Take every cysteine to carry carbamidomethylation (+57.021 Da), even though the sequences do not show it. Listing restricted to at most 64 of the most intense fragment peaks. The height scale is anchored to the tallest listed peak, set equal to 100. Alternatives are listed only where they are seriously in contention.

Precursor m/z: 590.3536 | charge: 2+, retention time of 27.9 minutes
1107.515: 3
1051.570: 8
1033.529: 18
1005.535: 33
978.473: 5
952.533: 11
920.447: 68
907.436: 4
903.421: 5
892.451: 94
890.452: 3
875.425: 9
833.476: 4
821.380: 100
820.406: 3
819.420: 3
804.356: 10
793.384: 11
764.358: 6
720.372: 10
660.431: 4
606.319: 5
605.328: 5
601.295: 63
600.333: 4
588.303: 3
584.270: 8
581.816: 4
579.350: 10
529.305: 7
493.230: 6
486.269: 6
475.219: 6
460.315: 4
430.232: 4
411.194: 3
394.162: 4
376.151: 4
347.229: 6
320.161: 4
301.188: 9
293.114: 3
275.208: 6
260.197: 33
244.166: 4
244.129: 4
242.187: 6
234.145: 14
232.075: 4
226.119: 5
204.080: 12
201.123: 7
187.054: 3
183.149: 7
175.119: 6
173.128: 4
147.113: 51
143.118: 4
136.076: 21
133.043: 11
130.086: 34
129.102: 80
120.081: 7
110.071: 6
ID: KILDLYSLSK (90%)
Mods: none
Elemental formula: C55H94N12O16
Theoretical neutral mass: 1178.6911 Da
Intensity explained: 24%
Protein match: Lysine-specific demethylase 5D (KDM5D, Q9BY66)
Location: 108-117
Observed mass: 1178.693 Da
Residues the ladder does not order: K1-I2, L3-S7
Peaks accounted for: 129.102 is y1-H2O; 147.113 is y1; 130.086 is y1-NH3; 136.076 is Y immonium; 234.145 is y2; 242.187 is b2; 347.229 is y3; 833.476 is b7

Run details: Sample source (organism): Homo sapiens. The sample: strain: HEK293T; material: cells; genotype: overexpression of Flag-tagged Amuc_2172; treatment: bait: Flag-Amuc_2172; extract: anti-Flag immunoprecipitation. The enzyme used for digestion was trypsin. The spectra come from Orbitrap Fusion Lumos, and fragmentation was by HCD.